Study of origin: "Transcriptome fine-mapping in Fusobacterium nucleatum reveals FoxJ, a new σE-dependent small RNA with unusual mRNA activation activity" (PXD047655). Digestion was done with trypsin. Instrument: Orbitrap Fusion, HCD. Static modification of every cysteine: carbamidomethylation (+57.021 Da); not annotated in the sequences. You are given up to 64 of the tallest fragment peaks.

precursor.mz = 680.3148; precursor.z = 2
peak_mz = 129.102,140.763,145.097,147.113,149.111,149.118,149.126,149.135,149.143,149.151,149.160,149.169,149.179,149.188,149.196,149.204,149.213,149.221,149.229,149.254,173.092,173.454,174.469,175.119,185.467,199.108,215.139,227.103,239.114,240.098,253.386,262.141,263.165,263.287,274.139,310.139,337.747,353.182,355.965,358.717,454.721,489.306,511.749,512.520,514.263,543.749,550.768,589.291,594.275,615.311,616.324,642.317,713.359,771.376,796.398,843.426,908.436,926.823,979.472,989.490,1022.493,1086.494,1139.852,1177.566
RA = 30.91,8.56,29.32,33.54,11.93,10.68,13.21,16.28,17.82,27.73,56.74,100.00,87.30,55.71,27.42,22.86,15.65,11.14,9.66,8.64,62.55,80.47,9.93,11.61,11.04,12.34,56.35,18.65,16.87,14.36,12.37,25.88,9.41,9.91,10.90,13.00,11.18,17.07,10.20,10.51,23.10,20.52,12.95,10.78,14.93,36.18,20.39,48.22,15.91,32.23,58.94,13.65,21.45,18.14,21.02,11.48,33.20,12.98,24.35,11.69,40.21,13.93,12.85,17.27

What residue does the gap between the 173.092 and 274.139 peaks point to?
Gap: 101.047 | Match: threonine (T) | Residue mass: 101.048

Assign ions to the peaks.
[(147.113, "y1"), (514.263, "y4"), (642.317, "y5"), (713.359, "y6"), (1086.494, "y9"), (543.749, "y9^2"), (594.275, "y10^2"), (173.092, "b2"), (274.139, "b3"), (129.102, "y1-H2O"), (796.398, "y7-CH4SO"), (1022.493, "y9-CH4SO"), (511.749, "y9-CH4SO^2"), (353.182, "b4-H2O"), (145.097, "a2")]

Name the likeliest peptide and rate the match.
1. TATPEM(ox)AQETHK (firm, 99%)

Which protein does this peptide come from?
Triosephosphate isomerase (tpiA, Q8RDX7), residues 177 to 188.

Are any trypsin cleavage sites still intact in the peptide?
The peptide contains none.

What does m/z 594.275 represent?
At m/z 594.275: y10^2, corresponding to the last 10 residues (TPEMAQETHK), charge 2+.